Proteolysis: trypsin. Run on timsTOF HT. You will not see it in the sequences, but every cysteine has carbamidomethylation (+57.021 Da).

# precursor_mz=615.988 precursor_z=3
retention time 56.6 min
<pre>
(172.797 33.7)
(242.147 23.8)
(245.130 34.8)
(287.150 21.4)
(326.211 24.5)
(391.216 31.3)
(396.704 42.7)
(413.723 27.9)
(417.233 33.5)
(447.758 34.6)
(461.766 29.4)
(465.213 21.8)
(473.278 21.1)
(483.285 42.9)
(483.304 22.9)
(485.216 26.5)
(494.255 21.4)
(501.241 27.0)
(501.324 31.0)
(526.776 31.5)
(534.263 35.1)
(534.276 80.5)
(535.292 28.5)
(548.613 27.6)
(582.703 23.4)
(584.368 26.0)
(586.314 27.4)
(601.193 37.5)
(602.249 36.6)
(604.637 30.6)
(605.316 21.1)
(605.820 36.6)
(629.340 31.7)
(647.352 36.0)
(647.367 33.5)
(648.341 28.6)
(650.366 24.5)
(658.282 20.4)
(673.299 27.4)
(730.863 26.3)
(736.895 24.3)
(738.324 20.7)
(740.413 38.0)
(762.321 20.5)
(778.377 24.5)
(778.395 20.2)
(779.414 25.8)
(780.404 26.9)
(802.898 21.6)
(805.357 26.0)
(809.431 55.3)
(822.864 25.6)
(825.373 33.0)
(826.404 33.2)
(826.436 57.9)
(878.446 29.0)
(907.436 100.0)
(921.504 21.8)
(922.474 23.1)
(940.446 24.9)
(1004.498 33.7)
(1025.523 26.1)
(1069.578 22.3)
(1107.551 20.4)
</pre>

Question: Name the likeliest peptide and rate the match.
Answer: LQQLQQSLEMIMQQK
How sure: 99%
Lower-ranked matches: none

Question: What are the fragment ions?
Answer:
mz,ion
242.147,b(2)
483.285,b(4)
534.276,y(4)
647.352,y(5)
778.395,y(6)
802.898,y(13)++
809.431,b(7)-NH3
826.436,b(7)
907.436,y(7)
921.504,b(8)-H2O
1107.551,y(9)

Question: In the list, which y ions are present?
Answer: y4, y5, y6, y7, y9 and y13.

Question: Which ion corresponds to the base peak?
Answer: m/z 907.436 = y(7); the last 7 residues (EMIMQQK), charge 1+.

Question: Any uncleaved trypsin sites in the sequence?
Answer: Zero missed sites.

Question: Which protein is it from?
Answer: Prefoldin subunit beta (pfdB, A0ABY6HU41), residues 18 to 32.